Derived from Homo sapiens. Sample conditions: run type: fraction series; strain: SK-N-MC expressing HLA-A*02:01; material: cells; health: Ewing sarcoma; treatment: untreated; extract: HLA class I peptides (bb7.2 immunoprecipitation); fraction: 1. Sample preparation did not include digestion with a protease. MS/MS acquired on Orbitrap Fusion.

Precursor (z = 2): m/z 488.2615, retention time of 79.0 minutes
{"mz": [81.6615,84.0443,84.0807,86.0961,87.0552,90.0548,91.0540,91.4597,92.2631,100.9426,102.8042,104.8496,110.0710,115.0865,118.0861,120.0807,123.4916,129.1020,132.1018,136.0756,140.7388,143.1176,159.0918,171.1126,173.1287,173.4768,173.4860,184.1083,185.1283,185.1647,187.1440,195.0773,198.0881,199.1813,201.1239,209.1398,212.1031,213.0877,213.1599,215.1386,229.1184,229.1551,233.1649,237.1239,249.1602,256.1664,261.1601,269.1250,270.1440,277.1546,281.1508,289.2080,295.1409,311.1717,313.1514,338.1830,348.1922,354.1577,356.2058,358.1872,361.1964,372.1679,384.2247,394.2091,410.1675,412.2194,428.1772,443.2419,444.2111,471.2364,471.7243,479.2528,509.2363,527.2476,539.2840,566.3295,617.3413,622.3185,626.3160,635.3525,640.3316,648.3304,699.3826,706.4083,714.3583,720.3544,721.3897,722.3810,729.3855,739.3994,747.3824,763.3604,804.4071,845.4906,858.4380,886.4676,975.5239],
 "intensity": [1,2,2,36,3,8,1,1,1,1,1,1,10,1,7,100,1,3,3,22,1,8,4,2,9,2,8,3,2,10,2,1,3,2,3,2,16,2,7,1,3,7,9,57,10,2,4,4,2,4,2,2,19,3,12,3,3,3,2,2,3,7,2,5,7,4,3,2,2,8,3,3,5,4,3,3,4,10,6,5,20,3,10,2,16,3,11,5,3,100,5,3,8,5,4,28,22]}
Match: VLDPNTVFA (prob. 0.99)
Molecular formula: C45H70N10O14; Mass error: +1.2 ppm; Explained intensity: 62%; Bond coverage: 6 of 8; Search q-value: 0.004; From protein: Alpha-1-antiproteinase (SERPINA1, P34955); Residues: 197-205; Order taken from the database: V1-L2, P4-N5
Assignments: 90.0548 (y1) | 237.1239 (y2) | 648.3304 (y6) | 763.3604 (y7) | 213.1599 (b2) | 539.2840 (b5) | 640.3316 (b6) | 739.3994 (b7) | 886.4676 (b8) | 858.4380 (y8-H2O) | 622.3185 (b6-H2O) | 721.3897 (b7-H2O) | 185.1647 (a2) | 479.2528 (prec-H2O++) | 173.1287 (TV-CO internal) | 184.1083 (PN-CO internal) | 201.1239 (TV internal) | 212.1031 (PN internal) | 213.0877 (DP internal) | 229.1184 (LD internal) | 295.1409 (PNT-H2O internal) | 313.1514 (PNT internal) | 348.1922 (TVF internal) | 412.2194 (PNTV internal) | 428.1772 (DPNT internal) | 86.0961 (imm L/I) | 87.0552 (imm N) | 120.0807 (imm F)